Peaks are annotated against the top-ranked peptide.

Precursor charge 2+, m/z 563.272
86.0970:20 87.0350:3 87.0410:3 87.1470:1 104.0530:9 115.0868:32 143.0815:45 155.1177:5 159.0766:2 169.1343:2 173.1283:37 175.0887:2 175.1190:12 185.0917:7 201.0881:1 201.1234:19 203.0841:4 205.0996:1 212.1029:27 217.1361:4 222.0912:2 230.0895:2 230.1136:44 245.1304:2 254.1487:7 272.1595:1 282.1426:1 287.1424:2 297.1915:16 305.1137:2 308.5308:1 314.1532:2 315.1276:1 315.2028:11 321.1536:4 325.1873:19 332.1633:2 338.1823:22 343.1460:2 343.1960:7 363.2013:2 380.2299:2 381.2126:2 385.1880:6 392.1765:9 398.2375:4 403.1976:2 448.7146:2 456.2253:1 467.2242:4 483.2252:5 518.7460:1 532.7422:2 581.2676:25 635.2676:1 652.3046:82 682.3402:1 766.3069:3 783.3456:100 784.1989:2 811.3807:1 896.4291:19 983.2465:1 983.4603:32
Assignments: y1 +R (175.1190), y2 +Y (338.1823), y3 +E (467.2242), y4 +N (581.2676), y5 +A (652.3046), y6 +M (783.3456), y6²⁺ (392.1765), y7 +L (896.4291), y7²⁺ (448.7146), y8 +S (983.4603), b2 +AA (143.0815), b3 +S (230.1136), b4 +L (343.1960), y2-NH3 (321.1536), y8-H2O²⁺ (483.2252), y9-H2O²⁺ (518.7460), b3-H2O (212.1029), b4-H2O (325.1873), b5-H2O (456.2253), a2 (115.0868), a4 (315.2028), int AS (159.0766), int SL-CO (173.1283), int MA-CO (175.0887), int SL (201.1234), int MA (203.0841), int LM-CO (217.1361), int LM (245.1304), int ASL-H2O (254.1487), int ASL (272.1595), int SLM-H2O (314.1532), int ANE (315.1276), int SLM (332.1633), int ASLM (403.1976), immonium L/I (86.0970), immonium M (104.0530)
Suggested sequence: AASLMANEYR
Confidence: 99%
Other contenders: none found
Formula: C47H76N14O16S | Calculated mass: 1124.5284 Da | Matched intensity: 89% | Cleavages seen: 8 of 9 | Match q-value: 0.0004 | Precursor neutral mass: 1124.529 Da

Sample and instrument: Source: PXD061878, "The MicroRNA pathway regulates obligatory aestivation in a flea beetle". The sample was sourced from Psylliodes chrysocephalus. Conditions of this sample: material: whole body, adult females (pool of 4). For digestion, trypsin was used. Instrument used: Q Exactive. Fragmentation used: HCD.